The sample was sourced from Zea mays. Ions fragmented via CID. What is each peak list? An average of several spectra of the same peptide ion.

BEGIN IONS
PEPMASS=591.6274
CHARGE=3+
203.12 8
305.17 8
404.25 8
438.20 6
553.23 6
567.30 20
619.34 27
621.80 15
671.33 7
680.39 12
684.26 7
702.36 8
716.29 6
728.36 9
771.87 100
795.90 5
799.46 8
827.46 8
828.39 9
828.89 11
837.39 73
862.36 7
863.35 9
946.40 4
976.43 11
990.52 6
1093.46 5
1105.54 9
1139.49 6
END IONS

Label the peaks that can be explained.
{"a2+": 203.12, "y3+": 305.17, "y4+": 404.25, "int SNVH": 438.20, "y5+": 567.30, "y10++": 621.80, "y11++": 671.33, "y6+": 680.39, "y12++": 728.36, "y13++": 771.87, "y7+": 827.46, "y14-H2O++": 828.39, "y14-NH3++": 828.89, "y14++": 837.39, "b8+": 946.40, "y8+": 990.52, "b9+": 1093.46, "y9+": 1105.54}

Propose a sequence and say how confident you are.
VMSNVHDYFIYVASK [confident]

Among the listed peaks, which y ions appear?
y3, y4, y5, y6, y7, y8, y9, y10, y11, y12, y13 and y14.

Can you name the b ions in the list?
b8 and b9.